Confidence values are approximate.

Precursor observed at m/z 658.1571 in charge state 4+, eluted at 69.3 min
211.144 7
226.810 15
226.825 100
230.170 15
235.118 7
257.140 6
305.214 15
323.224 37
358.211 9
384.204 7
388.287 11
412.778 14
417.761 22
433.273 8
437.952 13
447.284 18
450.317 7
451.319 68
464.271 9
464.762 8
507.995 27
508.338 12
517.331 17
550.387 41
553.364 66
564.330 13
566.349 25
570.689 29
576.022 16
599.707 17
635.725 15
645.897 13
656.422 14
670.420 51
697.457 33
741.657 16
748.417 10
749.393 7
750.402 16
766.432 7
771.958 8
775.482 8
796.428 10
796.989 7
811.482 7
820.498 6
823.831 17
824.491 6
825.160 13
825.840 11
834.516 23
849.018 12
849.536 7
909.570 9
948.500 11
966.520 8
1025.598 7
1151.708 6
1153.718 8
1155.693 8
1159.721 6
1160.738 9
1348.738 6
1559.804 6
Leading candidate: (+304.21)-SK(+304.21)PLAPHPLFVHFVK(+304.21)
Reliability: 99%
Molecular formula: C109[13C]21H204N24[15N]6O26
Calculated monoisotopic mass: 2628.6090 Da
Precursor error: -3.7 ppm
Explained intensity: 42%
Bond coverage: 9 of 14
Species: Bdellovibrio bacteriovorus
Order not shown by the fragments: S1-K2, P3-A5, P6-H7, P8-L9
Fragment annotation: 451.32 y1, 553.36 b5++, 670.42 b7++, 550.39 y2, 697.46 y3, 566.35 b10+++, 834.52 y4, 417.76 y4++, 447.28 b7+++, 517.33 b9+++, 305.21 cleaved tag, 412.78 b2++, 645.90 y8++, 849.02 b10++, 358.21 internal PLF, 775.48 b9++, 384.20 internal FVH

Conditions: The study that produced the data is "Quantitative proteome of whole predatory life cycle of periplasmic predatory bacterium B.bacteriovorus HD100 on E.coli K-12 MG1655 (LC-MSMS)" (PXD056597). Organism(s): Bdellovibrio bacteriovorus HD100. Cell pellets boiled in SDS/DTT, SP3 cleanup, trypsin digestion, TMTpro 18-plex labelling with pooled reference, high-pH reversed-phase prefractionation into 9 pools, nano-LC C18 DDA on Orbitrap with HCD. Recorded for this sample: strain: HD100 and K-12 MG1655; material: cell pellet; genotype: wild type; medium: Ca/HEPES buffer. The peptides come from proteins digested with trypsin. Spectrometer: Orbitrap Fusion Lumos.